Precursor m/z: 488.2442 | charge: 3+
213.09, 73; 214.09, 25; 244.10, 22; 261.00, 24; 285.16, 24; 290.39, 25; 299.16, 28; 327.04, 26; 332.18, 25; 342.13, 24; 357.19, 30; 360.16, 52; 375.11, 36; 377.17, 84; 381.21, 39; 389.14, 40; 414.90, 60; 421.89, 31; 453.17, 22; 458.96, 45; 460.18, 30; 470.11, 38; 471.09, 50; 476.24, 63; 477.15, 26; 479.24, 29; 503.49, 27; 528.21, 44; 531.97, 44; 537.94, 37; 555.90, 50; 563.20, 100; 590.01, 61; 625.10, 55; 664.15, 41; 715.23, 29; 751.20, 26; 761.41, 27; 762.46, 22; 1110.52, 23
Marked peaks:
- 290.39: y2 +DR
- 377.17: y3 +S
- 476.24: y4 +V
- 563.20: y5 +S
- 664.15: y6 +T
- 751.20: y7 +S
- 1110.52: y10 +PDF
- 555.90: y10²⁺
- 477.15: y4+i
Ranking:
#1 ALPAPDFSTSVSDR: 0.99
Mods: none
Elemental formula: C63H99N17O23
Theoretical neutral mass: 1461.7100 Da
Mass error: +0.5 ppm
Intensity explained: 28%
Protein match: Dimodular nonribosomal peptide synthase (dhbF, P45745)
Species: Bacillus subtilis
Order not fixed by the main ion series: A1-A4, P5-F7, D13-R14

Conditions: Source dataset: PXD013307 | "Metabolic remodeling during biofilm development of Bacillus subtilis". This one is from Bacillus subtilis subsp. subtilis NCIB 3610 = ATCC 6051 = DSM 10. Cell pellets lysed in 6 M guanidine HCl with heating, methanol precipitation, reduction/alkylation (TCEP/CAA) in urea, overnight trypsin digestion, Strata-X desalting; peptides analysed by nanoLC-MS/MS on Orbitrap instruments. Sample conditions: strain: NCIB 3610; material: pellicle biofilm cells; time: 32 h. The proteins were cleaved with trypsin. Spectra were acquired by HCD fragmentation. The fragment scans are low resolution (about ±0.5 m/z).